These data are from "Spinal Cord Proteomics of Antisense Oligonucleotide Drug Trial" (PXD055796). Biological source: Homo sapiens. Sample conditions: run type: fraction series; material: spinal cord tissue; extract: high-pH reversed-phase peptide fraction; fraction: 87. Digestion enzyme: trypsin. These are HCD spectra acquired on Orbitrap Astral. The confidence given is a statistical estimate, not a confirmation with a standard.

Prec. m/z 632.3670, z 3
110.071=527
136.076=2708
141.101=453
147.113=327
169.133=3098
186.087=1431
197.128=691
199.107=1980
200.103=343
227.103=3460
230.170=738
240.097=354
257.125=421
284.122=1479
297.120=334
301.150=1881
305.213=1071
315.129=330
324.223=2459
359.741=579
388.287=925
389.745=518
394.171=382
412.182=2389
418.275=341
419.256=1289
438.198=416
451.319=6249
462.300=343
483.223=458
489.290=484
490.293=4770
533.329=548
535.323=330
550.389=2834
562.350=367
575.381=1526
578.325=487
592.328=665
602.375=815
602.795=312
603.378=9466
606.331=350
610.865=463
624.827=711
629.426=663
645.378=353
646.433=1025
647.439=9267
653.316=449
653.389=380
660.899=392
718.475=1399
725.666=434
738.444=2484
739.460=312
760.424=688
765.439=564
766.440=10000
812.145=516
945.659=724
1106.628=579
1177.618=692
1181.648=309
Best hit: (+304.21)-NALYPEGQAPVK(+304.21) (0.99)
PTMs: a TMTpro tag on the N-terminus and a TMTpro tag on K12
Calculated monoisotopic mass: 1894.0809 Da
Mass error: -0.9 ppm
Intensity explained: 79%
Bonds covered: 8 of 11
Protein's organism: Homo sapiens
Measured neutral mass: 1894.079 Da
Termini: one end was not made by the enzyme
Explained peaks: [(136.076, "Imm-Y"), (169.133, "internal PV-CO"), (186.087, "internal GQ"), (197.128, "internal PV"), (199.107, "internal PE-CO"), (200.103, "internal QA"), (227.103, "internal PE"), (257.125, "internal GQA"), (284.122, "internal PEG"), (297.120, "internal EGQ-H2O"), (305.213, "tag ion"), (315.129, "internal EGQ"), (324.223, "y3++"), (359.741, "y4++"), (412.182, "internal PEGQ"), (419.256, "b1"), (451.319, "y1"), (462.300, "a2"), (490.293, "b2"), (550.389, "y2"), (575.381, "a3"), (603.378, "b3"), (629.426, "y3-H2O"), (647.439, "y3"), (718.475, "y4"), (738.444, "a4"), (766.440, "b4"), (1177.618, "b8")]